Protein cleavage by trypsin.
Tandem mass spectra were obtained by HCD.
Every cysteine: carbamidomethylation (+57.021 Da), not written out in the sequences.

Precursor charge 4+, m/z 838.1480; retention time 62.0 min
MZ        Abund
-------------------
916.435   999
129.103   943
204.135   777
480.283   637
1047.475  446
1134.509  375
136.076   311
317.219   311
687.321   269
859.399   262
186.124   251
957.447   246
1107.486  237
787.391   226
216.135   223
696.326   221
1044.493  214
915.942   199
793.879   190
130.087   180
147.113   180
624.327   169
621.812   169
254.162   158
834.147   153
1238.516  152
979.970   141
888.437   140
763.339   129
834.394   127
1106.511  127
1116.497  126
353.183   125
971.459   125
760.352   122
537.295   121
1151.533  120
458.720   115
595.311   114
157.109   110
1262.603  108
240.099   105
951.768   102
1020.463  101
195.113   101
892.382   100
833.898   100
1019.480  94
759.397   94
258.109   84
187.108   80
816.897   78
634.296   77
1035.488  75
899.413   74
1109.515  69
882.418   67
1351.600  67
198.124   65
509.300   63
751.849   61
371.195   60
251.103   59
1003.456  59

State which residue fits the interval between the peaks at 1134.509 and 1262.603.
The gap comes to 128.094. The residue that fits is lysine (K), residue mass 128.095.

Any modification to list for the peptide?
No modifications to list.

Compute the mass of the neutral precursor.
By the relation M = (m/z − 1.00728) × 4, M is 3348.563 Da.

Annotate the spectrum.
y1-H2O+ = 129.103, y1-NH3+ = 130.087, imm. Y = 136.076, y1+ = 147.113, y2-H2O+ = 186.124, y2-NH3+ = 187.108, internal-PP = 195.113, internal-SK-H2O = 198.124, y2+ = 204.135, internal-SK = 216.135, internal-EQ-H2O = 240.099, internal-SY = 251.103, b2+ = 254.162, internal-EQ = 258.109, y3+ = 317.219, y6-H2O++ = 353.183, internal-EQL = 371.195, b7++ = 458.720, y4+ = 480.283, a4+ = 509.300, b4+ = 537.295, y5+ = 595.311, y10++ = 621.812, b5+ = 624.327, b11-H2O++ = 687.321, b11++ = 696.326, b12-NH3++ = 751.849, a6+ = 759.397, b12++ = 760.352, b6+ = 787.391, y13++ = 793.879, b13++ = 816.897, prec-NH3++++ = 833.898, prec-NH3++++ M+1 = 834.147, prec-NH3++++ M+2 = 834.394, y14++ = 859.399, b14++ = 882.418, a7+ = 888.437, b7-NH3+ = 899.413, y15++ = 915.942, b7+ = 916.435, y16-NH3++ = 971.459, y16++ = 979.970, a8+ = 1019.480, y17-H2O++ = 1035.488, y17++ = 1044.493, b8+ = 1047.475, a9+ = 1106.511, b9-H2O+ = 1116.497, b9+ = 1134.509, b10+ = 1262.603

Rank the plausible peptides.
RPPWSYEMSKEQLMSQEERSFQDYLGK (almost certain, 99%)

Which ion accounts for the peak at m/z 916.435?
m/z 916.435 is assigned as b7+, that is, the first 7 residues (RPPWSYE), charge 1+.